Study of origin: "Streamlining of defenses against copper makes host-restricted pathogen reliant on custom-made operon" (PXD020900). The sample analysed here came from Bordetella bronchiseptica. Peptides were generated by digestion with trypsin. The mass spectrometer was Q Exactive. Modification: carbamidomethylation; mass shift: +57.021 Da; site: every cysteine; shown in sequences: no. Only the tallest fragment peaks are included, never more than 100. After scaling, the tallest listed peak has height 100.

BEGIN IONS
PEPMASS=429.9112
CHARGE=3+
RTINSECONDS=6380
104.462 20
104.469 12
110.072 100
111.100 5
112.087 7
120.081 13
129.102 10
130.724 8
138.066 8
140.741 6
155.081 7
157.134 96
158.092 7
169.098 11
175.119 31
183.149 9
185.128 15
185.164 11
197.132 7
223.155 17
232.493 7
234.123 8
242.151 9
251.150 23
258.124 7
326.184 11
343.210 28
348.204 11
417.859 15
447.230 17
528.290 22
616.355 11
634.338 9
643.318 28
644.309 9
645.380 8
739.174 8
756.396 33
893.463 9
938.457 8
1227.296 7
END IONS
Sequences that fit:
1) ALPLHLDGQPAR (99%)
Modifications: none; Calculated mass: 1286.7095 Da; Precursor error: +1.7 ppm; Share of listed intensity explained: 68%; Bonds covered: 7 of 11; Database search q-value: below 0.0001; Source protein: Aminopeptidase N (pepN, A0ABR4REB6); Organism: Bordetella bronchiseptica; Order taken from the database: A1-L2, P3-L4, G8-Q9, P10-A11
Annotated peaks:
* 175.119 = y1
* 343.210 = y3
* 528.290 = y5
* 643.318 = y6
* 756.396 = y7
* 893.463 = y8
* 447.230 = y8++
* 185.128 = b2
* 158.092 = y1-NH3
* 326.184 = y3-NH3
* 157.134 = a2
* 169.098 = internal-PA
* 223.155 = internal-LH-CO
* 251.150 = internal-LH
* 348.204 = internal-PLH
* 110.072 = immonium H
* 112.087 = immonium R-NH3